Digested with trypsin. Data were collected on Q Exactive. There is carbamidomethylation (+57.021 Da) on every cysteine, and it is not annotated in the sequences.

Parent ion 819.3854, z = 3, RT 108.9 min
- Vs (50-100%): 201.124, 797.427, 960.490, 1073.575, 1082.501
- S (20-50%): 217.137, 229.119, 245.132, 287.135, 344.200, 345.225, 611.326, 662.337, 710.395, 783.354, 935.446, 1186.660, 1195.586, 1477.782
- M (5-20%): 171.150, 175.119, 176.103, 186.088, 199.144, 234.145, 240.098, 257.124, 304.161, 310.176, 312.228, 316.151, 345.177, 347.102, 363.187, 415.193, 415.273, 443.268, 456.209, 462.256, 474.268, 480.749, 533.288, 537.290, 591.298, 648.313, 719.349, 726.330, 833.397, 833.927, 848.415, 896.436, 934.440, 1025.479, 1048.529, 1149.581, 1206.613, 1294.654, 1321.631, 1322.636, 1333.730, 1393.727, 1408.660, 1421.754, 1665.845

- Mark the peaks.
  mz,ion
175.12,y1+
287.14,b3+
345.23,y3+
347.10,int CEG
415.19,b4+
474.27,y4+
480.75,y8++
537.29,y9++
611.33,y5+
710.40,y6+
797.43,y7+
960.49,y8+
1073.58,y9+
1186.66,y10+
1333.73,y11+
1477.78,y13+
1665.85,y15+

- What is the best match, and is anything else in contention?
  TGQQSCEGMGSFLLYSVHEGIR [near certain]

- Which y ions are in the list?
  y1, y3, y4, y5, y6, y7, y8, y9, y10, y11, y13 and y15.

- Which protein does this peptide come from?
  Low density lipoprotein receptor-related protein 1Ab (LOC127376798, A0A8C4EJQ8), residues 1880 to 1901.